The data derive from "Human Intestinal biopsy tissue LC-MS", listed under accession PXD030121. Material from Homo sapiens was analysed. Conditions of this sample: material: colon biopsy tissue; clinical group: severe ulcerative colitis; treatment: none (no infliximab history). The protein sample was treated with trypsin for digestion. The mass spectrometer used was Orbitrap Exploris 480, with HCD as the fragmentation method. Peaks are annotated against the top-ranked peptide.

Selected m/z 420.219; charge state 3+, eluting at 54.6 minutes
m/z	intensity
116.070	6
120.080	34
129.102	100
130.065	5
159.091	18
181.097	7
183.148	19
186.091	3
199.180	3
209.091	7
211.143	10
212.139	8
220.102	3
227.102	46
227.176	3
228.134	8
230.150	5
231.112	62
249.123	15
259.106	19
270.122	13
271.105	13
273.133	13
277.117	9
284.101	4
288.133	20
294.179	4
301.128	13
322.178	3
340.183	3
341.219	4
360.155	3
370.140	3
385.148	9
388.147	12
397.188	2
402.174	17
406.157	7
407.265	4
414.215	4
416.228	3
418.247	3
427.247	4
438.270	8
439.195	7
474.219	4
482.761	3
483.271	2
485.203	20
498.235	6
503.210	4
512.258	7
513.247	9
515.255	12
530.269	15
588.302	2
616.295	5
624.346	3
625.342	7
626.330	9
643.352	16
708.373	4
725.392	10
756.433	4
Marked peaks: y5 = 643.35, y5^2+ = 322.18, y6 = 756.43, y7^2+ = 427.25, b2 = 277.12, b3 = 406.16, b4 = 503.21, b5 = 616.30, y1-H2O = 129.10, y5-NH3 = 626.33, y8-H2O^2+ = 482.76, b2-H2O = 259.11, b3-H2O = 388.15, b4-H2O = 485.20, a2 = 249.12, a5 = 588.30, p-H2O^3+ = 414.22, int(EPL) = 340.18, immonium F = 120.08, immonium W = 159.09
Interpretation: EFEPLPNWVK (90%)
Modified residues: none
Molecular formula: C61H87N13O16
Calculated monoisotopic mass: 1257.6394 Da
Intensity explained: 41%
Bond coverage: 4 of 9
Protein match: Putative endoplasmin-like protein (HSP90B2P, Q58FF3)
Protein positions: 253-262